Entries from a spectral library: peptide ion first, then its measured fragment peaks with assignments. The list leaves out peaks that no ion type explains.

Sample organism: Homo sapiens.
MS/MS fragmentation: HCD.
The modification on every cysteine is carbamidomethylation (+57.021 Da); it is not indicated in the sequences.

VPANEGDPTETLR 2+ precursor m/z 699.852
{141.104, 96} <int PA-CO>
{169.099, 143} <int PA>
{169.136, 148} <a2>
{175.121, 93} <y1>
{197.131, 159} <b2>
{216.101, 26} <int NE-CO>
{226.085, 12} <int NE-H2O>
{244.095, 23} <int NE>
{268.169, 68} <b3>
{283.144, 105} <int PAN>
{365.185, 21} <b4-NH3>
{382.213, 28} <b4>
{389.255, 62} <y3>
{412.186, 107} <int PANE>
{483.260, 23} <a5>
{511.257, 77} <b5>
{518.297, 20} <y4>
{584.238, 183} <int PANEGD>
{641.810, 26} <y12-NH3++>
{650.321, 272} <y12++>
{666.284, 18} <b7-NH3>
{683.308, 118} <b7>
{691.342, 51} <precursor-NH3++>
{716.403, 999} <y6>
{814.405, 21} <y7-NH3>
{831.432, 78} <y7>
{888.453, 314} <y8>
{1017.495, 115} <y9>
{1131.539, 228} <y10>
{1202.579, 271} <y11>
P(correct): 99%

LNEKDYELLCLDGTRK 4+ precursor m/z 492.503
{102.055, 334} <imm E>
{129.102, 419} <y1-H2O>
{130.086, 53} <y1-NH3>
{133.043, 783} <imm C(cam)>
{136.076, 405} <imm Y>
{147.113, 88} <y1>
{199.180, 206} <int LL-CO>
{200.139, 63} <a2>
{211.108, 114} <b2-NH3>
{215.139, 68} <int EL-CO>
{216.097, 82} <int NE-CO>
{226.082, 50} <int NE-H2O>
{227.175, 55} <int LL>
{228.134, 155} <b2>
{231.145, 167} <y4++>
{243.133, 74} <int EL>
{244.092, 61} <int NE>
{246.127, 343} <int LC-CO>
{251.102, 106} <int DY-CO>
{274.122, 233} <int LC>
{279.097, 78} <int DY>
{293.113, 86} <int YE>
{345.201, 75} <y6++>
{387.203, 63} <int LLC>
{389.148, 94} <int CLD>
{404.262, 60} <y3>
{408.139, 137} <int DYE>
{416.211, 72} <y7-H2O++>
{416.705, 107} <y7-NH3++>
{425.215, 579} <y7++>
{444.255, 52} <y4-NH3>
{446.703, 44} <b7++>
{461.283, 958} <y4>
{481.758, 364} <y8++>
{487.214, 68} <int NEKD>
{521.222, 97} <int DYEL>
{536.231, 60} <int EKDY>
{538.300, 227} <y9++>
{558.300, 101} <y5-H2O>
{559.288, 67} <y5-NH3>
{576.309, 999} <y5>
{583.273, 95} <b5-NH3>
{593.817, 66} <y10-H2O++>
{600.300, 88} <b5>
{602.821, 66} <y10++>
{618.642, 60} <y15+++>
{671.382, 88} <y6-H2O>
{684.353, 46} <y11++>
{689.393, 745} <y6>
{741.865, 104} <y12++>
{742.364, 104} <y12++ 13C>
{746.340, 46} <b6-NH3>
{805.912, 75} <y13++>
{806.410, 90} <y13++ 13C>
{831.421, 78} <y7-H2O>
{832.405, 81} <y7-NH3>
{849.424, 875} <y7>
{874.397, 60} <b7-H2O>
{875.383, 112} <b7-NH3>
{892.404, 379} <b7>
{962.508, 192} <y8>
{988.467, 51} <b8-NH3>
{1005.489, 151} <b8>
{1075.596, 45} <y9>
P(correct): 99%

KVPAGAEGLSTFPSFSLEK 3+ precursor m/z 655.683
{120.081, 410} <imm F>
{129.102, 321} <y1-H2O>
{130.086, 24} <y1-NH3>
{141.102, 26} <int PA-CO>
{147.113, 40} <y1>
{157.097, 18} <int PS-CO>
{167.081, 19} <int PS-H2O>
{169.097, 35} <int PA>
{173.128, 17} <int LS-CO>
{185.092, 36} <int PS>
{201.123, 17} <int LS>
{211.144, 14} <b2-NH3>
{226.119, 42} <int PAG>
{228.171, 50} <b2>
{258.109, 16} <int GAE>
{258.145, 41} <y2-H2O>
{276.154, 38} <y2>
{297.155, 62} <int PAGA>
{314.150, 38} <int FPS-H2O>
{327.184, 21} <b7++>
{332.160, 22} <int FPS>
{355.696, 27} <b8++>
{389.239, 43} <y3>
{404.216, 255} <y7++>
{412.237, 33} <b9++>
{419.193, 52} <int PSFS>
{426.198, 86} <int PAGAE>
{446.748, 14} <b10-H2O++>
{453.281, 15} <b5>
{476.272, 83} <y4>
{477.751, 37} <y8++>
{483.219, 71} <int PAGAEG>
{497.271, 34} <b11-H2O++>
{524.322, 41} <b6>
{532.277, 33} <int PSFSL>
{570.807, 16} <b12-H2O++>
{579.813, 15} <b12++>
{623.340, 78} <y5>
{661.318, 57} <int PSFSLE>
{682.389, 29} <a8>
{692.367, 28} <b8-H2O>
{710.378, 366} <b8>
{748.364, 38} <y14-NH3++>
{789.414, 43} <y7-H2O>
{795.473, 32} <a9>
{807.424, 999} <y7>
{823.466, 101} <b9>
{892.492, 53} <b10-H2O>
{910.499, 43} <b10>
{954.493, 161} <y8>
{983.555, 17} <a11>
{993.536, 117} <b11-H2O>
{1011.547, 91} <b11>
{1055.543, 83} <y9>
{1142.575, 97} <y10>
{1158.617, 32} <b12>
P(correct): 99%

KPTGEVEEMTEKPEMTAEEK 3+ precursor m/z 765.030
{129.103, 667} <y1-H2O>
{130.087, 33} <y1-NH3>
{147.114, 59} <y1>
{171.114, 19} <int PT-CO>
{199.109, 31} <int PT>
{209.130, 29} <b2-NH3>
{226.157, 150} <b2>
{227.104, 34} <int PE>
{231.100, 19} <int TE>
{258.147, 133} <y2-H2O>
{276.157, 154} <y2>
{358.147, 40} <int PEM>
{385.177, 31} <int PTGE>
{387.190, 53} <y3-H2O>
{467.715, 43} <y8++>
{612.330, 28} <b6>
{646.815, 47} <y11++>
{659.277, 43} <int PEMTAE>
{708.330, 97} <y6>
{712.335, 57} <y12++>
{722.331, 256} <y19+++>
{741.396, 34} <b7>
{759.030, 196} <precursor-H2O+++>
{759.361, 525} <precursor-NH3+++>
{870.425, 162} <b8>
{890.921, 33} <y15++>
{916.415, 47} <y8-H2O>
{934.424, 999} <y8>
{944.953, 44} <b17++>
{983.923, 34} <y17++>
{984.445, 106} <b9-NH3>
{1001.462, 139} <b9>
{1009.471, 106} <b18++>
{1025.950, 31} <y18-NH3++>
{1034.462, 211} <y18++>
{1062.526, 165} <y9>
{1073.990, 100} <b19++>
{1082.994, 369} <y19++>
{1102.510, 57} <b10>
{1191.583, 39} <y10>
{1214.536, 42} <b11-NH3>
{1231.561, 294} <b11>
{1292.605, 42} <y11>
{1359.646, 41} <b12>
{2129.921, 36} <b19-NH3>
P(correct): 99%

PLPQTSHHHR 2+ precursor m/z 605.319
{110.073, 32} <imm H>
{175.120, 395} <y1>
{183.150, 446} <a2>
{198.125, 51} <int PQ-CO>
{211.146, 72} <b2>
{226.120, 368} <int PQ>
{309.156, 49} <int PQT-H2O>
{312.180, 345} <y2>
{327.169, 69} <int PQT>
{443.211, 134} <y7-NH3++>
{449.244, 345} <y3>
{491.246, 207} <y8-H2O++>
{500.251, 999} <y8++>
{520.284, 59} <b5-NH3>
{548.277, 52} <y9-NH3++>
{551.263, 88} <int PQTSH>
{586.296, 176} <y4>
{673.333, 249} <y5>
{688.321, 140} <int PQTSHH>
{774.380, 647} <y6>
{902.445, 139} <y7>
{982.469, 48} <y8-NH3>
{999.492, 682} <y8>
P(correct): 99%

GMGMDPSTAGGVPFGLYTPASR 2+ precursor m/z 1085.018
{161.075, 32} <a2>
{175.120, 20} <y1>
{185.093, 17} <int PS>
{189.070, 52} <b2>
{246.091, 53} <b3>
{304.097, 55} <int GMD>
{357.179, 13} <int PSTA>
{413.214, 10} <y4-NH3>
{430.243, 230} <y4>
{471.225, 16} <int PSTAGG>
{474.152, 16} <b5-H2O>
{492.161, 66} <b5>
{531.293, 145} <y5>
{676.248, 16} <b7>
{694.355, 95} <y6>
{777.295, 43} <b8>
{807.433, 29} <y7>
{830.313, 15} <b9-H2O>
{839.441, 106} <y17++>
{848.336, 55} <b9>
{864.460, 94} <y8>
{962.378, 34} <b11>
{1011.531, 17} <y9>
{1033.453, 15} <a12>
{1043.428, 46} <b12-H2O>
{1061.444, 157} <b12>
{1091.565, 34} <y10-NH3>
{1108.585, 999} <y10>
{1207.654, 46} <y11>
{1264.669, 89} <y12>
{1321.695, 280} <y13>
{1392.733, 131} <y14>
{1493.792, 83} <y15>
{1580.826, 42} <y16>
{1677.867, 149} <y17>
{1678.872, 200} <y17 13C>
{1792.907, 42} <y18>
P(correct): 99%